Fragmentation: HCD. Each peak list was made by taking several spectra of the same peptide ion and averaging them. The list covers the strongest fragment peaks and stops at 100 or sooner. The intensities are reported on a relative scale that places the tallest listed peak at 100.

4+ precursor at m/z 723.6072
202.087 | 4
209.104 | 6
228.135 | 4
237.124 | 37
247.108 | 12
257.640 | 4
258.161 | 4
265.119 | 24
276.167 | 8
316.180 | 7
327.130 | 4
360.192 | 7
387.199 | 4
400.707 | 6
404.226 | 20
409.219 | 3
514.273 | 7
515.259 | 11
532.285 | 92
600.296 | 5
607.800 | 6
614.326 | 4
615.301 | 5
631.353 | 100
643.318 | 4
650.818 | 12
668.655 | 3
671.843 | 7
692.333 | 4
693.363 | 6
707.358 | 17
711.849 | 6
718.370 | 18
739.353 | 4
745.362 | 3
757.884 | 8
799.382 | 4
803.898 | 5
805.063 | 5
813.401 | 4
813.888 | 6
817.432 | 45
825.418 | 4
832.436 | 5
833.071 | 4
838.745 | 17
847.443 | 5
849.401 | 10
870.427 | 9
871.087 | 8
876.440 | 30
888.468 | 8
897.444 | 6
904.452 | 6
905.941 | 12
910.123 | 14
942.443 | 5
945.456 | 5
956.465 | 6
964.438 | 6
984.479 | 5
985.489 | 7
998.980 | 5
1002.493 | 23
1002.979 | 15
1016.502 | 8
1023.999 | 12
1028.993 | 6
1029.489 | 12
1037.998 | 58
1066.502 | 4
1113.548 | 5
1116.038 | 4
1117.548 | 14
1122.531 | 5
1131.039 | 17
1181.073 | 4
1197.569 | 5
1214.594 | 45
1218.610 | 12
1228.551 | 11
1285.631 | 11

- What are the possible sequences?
  #1 YTITFSRDEDKLHAPDNAWVQQTR, confident

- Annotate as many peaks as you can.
  209.104 [int HA], 228.135 [int VQ], 237.124 [a2], 247.108 [b2-H2O], 257.640 [y4-H2O²⁺], 258.161 [y2-H2O], 265.119 [b2], 276.167 [y2], 316.180 [y5²⁺], 327.130 [int PDN], 360.192 [b3-H2O], 387.199 [y3-NH3], 400.707 [y6-NH3²⁺], 404.226 [y3], 409.219 [y6²⁺], 514.273 [y4-H2O], 515.259 [y4-NH3], 532.285 [y4], 607.800 [y10²⁺], 614.326 [y5-NH3], 631.353 [y5], 643.318 [y11²⁺], 668.655 [b17³⁺], 692.333 [b18³⁺], 711.849 [y12²⁺], 803.898 [b13²⁺], 805.063 [y20³⁺], 817.432 [y6], 832.436 [y14²⁺], 838.745 [y21³⁺], 876.440 [y22³⁺], 888.468 [y7], 910.123 [y23³⁺], 945.456 [b16²⁺], 984.479 [b8], 985.489 [y8-NH3], 1002.979 [y17-H2O²⁺], 1028.993 [b18-H2O²⁺], 1029.489 [b18-NH3²⁺], 1037.998 [b18²⁺], 1117.548 [y9], 1122.531 [b19-NH3²⁺], 1131.039 [b19²⁺], 1197.569 [y10-NH3], 1214.594 [y10], 1228.551 [b10], 1285.631 [y11]

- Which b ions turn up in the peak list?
  b2, b8, b10, b13, b16, b17, b18 and b19.

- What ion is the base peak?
  mz=631.353; ion=y5; description=the last 5 residues (VQQTR), charge 1+